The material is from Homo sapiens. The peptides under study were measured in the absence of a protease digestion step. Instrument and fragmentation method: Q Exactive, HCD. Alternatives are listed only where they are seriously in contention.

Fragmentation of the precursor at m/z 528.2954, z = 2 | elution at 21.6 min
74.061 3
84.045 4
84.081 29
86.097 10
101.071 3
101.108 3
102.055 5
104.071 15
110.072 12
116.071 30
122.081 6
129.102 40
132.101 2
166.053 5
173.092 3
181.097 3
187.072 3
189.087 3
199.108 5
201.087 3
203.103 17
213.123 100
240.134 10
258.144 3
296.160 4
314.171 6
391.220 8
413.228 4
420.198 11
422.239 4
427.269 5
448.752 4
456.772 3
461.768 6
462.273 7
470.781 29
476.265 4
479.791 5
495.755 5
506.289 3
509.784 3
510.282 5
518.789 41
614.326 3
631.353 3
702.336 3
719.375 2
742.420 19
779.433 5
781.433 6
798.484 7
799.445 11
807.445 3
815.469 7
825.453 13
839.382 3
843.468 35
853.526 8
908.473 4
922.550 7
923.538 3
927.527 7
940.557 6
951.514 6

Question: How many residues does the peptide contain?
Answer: It has 9 residues.

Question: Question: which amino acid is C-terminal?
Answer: P, proline.

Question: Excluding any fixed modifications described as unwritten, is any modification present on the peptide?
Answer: The answer is no.

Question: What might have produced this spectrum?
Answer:
- RELSQKTPP (prob. 0.95)

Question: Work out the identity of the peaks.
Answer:
  74.06 immonium T
  84.05 immonium E-H2O
  84.08 immonium K-NH3
  86.10 immonium L/I
  101.07 immonium Q
  101.11 immonium K
  102.06 immonium E
  116.07 y1
  213.12 y2
  296.16 y3-H2O
  314.17 y3
  413.23 b7-H2O++
  422.24 b7++
  614.33 b5
  742.42 b6
  815.47 a7
  825.45 b7-H2O
  843.47 b7

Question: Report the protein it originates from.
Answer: Actin-like protein 6A (ACTL6A, O96019), residues 366 to 374 (shared; other genes: 1).

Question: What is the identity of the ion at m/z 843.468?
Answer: m/z: 843.468 | Ion: b7 | Description: the first 7 residues (RELSQKT), charge 1+

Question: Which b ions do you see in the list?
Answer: b5, b6 and b7.

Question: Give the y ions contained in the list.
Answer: y1, y2 and y3.